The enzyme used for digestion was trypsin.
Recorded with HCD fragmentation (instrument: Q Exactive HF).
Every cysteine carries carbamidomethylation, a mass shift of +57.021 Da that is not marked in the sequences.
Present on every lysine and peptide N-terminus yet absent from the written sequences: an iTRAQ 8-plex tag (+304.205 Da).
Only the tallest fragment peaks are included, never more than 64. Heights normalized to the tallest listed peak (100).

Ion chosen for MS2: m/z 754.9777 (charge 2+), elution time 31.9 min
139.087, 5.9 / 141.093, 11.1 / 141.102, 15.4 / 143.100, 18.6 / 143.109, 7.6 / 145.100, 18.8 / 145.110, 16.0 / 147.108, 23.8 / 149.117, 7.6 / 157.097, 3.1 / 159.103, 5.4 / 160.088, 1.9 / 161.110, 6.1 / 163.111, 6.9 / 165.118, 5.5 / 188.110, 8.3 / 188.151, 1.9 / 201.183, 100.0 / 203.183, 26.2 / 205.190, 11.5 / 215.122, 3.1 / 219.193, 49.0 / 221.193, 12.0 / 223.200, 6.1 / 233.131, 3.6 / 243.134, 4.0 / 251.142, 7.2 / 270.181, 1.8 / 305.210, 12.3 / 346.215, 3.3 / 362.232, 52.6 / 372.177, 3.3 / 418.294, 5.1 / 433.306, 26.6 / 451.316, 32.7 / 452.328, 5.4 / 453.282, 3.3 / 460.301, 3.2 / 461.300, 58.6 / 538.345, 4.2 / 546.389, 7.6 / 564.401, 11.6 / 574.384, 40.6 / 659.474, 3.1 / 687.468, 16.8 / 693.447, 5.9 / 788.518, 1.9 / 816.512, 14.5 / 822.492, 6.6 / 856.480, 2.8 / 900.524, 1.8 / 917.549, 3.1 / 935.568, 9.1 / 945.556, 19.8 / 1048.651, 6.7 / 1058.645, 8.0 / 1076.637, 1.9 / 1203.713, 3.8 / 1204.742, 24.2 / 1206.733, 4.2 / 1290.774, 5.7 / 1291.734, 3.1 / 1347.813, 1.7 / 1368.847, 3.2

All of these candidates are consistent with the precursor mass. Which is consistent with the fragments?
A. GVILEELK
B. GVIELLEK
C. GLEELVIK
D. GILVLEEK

A - GVILEELK.

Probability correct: 0.99
What each peak is:
451.316 → y1
564.401 → y2
693.447 → y3
822.492 → y4
935.568 → y5
1048.651 → y6
362.232 → b1
461.300 → b2
574.384 → b3
687.468 → b4
816.512 → b5
945.556 → b6
1058.645 → b7
917.549 → y5-H2O
433.306 → a2
546.389 → a3
659.474 → a4
788.518 → a5
372.177 → internal LEE
305.210 → tag ion